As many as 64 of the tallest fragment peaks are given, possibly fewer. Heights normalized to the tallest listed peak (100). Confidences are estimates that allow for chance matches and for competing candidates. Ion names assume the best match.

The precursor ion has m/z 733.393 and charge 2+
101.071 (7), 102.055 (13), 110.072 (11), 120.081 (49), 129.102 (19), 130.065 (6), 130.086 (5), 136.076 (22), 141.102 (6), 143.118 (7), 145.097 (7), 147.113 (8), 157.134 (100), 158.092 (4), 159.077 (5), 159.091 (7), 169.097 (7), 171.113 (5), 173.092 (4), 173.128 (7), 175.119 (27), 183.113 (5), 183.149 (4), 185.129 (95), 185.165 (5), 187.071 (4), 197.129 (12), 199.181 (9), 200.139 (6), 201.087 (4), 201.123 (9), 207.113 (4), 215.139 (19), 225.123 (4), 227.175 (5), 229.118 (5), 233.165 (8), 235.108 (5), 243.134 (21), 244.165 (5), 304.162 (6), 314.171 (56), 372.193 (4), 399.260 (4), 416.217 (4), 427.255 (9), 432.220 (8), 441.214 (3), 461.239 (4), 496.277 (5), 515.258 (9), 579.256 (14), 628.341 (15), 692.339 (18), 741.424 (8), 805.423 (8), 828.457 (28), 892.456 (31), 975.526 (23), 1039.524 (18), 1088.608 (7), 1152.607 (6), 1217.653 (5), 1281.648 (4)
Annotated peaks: 175.119 is y1 | 304.162 is y2 | 432.220 is y3 | 579.256 is y4 | 692.339 is y5 | 805.423 is y6 | 892.456 is y7 | 1039.524 is y8 | 1152.607 is y9 | 1281.648 is y10 | 185.129 is b2 | 314.171 is b3 | 427.255 is b4 | 158.092 is y1-NH3 | 515.258 is y4-CH4SO | 628.341 is y5-CH4SO | 741.424 is y6-CH4SO | 828.457 is y7-CH4SO | 975.526 is y8-CH4SO | 1088.608 is y9-CH4SO | 1217.653 is y10-CH4SO | 157.134 is a2 | 399.260 is a4 | 173.128 is int. SL-CO | 183.113 is int. SL-H2O | 199.181 is int. LL-CO | 201.123 is int. SL | 207.113 is int. FS-CO | 215.139 is int. IE-CO | 225.123 is int. IE-H2O | 227.175 is int. LL | 235.108 is int. FS | 243.134 is int. IE | 461.239 is int. SLLM(ox) | 101.071 is imm. Q | 102.055 is imm. E | 120.081 is imm. F
Proposed sequence: AIELFSLLM(ox)QER
P(correct): 99%
Mods: oxidation on M9
Calculated monoisotopic mass: 1464.7647 Da
Bonds covered: 10 of 11
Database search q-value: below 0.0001
Species: Aliivibrio salmonicida
Observed mass: 1464.771 Da
Order taken from the database: A1-I2

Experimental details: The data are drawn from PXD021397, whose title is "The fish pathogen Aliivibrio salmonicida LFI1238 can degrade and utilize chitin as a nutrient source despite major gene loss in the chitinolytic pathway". The origin of the sample is Aliivibrio salmonicida LFI1238. Sample details: strain: LFI1238; medium: minimal medium with 1% beta-chitin as sole carbon source; time: mid-exponential phase. The protease here was trypsin. Which instrument and fragmentation? Q Exactive and HCD.